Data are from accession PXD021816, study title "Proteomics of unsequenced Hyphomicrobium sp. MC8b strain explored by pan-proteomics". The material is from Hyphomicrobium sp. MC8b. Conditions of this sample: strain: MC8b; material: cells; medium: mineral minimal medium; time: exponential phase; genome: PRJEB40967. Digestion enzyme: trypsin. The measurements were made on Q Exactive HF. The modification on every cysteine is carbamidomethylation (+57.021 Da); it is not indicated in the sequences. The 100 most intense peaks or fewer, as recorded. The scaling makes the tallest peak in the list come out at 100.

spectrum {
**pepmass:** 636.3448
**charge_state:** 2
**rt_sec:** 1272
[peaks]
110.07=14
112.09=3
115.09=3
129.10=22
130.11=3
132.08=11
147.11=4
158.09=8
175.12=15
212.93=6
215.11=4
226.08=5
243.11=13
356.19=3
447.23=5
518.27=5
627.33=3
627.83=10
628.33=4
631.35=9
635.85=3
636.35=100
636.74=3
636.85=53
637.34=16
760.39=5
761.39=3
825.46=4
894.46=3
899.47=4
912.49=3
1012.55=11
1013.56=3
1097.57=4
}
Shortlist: {"NQLRELASQGR": "99%"}
Chemical formula: C51H90N20O18; Calculated mass: 1270.6742 Da; Error: +0.7 ppm; Intensity explained: 76%; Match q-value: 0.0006; Precursor neutral mass: 1270.675 Da
Fragment annotation: 175.12 -> y1, 447.23 -> y4, 518.27 -> y5, 631.35 -> y6, 760.39 -> y7, 243.11 -> b2, 356.19 -> b3, 825.46 -> b7, 912.49 -> b8, 1097.57 -> b10, 158.09 -> y1-NH3, 899.47 -> y8-NH3, 1012.55 -> y9-NH3, 226.08 -> b2-NH3, 215.11 -> a2, 627.33 -> precursor-H2O(2+), 627.83 -> precursor-NH3(2+), 636.35 -> precursor(2+), 112.09 -> imm. R-NH3, 628.33 -> precursor-NH3(2+) M+1, 636.85 -> precursor(2+) M+1, 761.39 -> y7 M+1, 1013.56 -> y9-NH3 M+1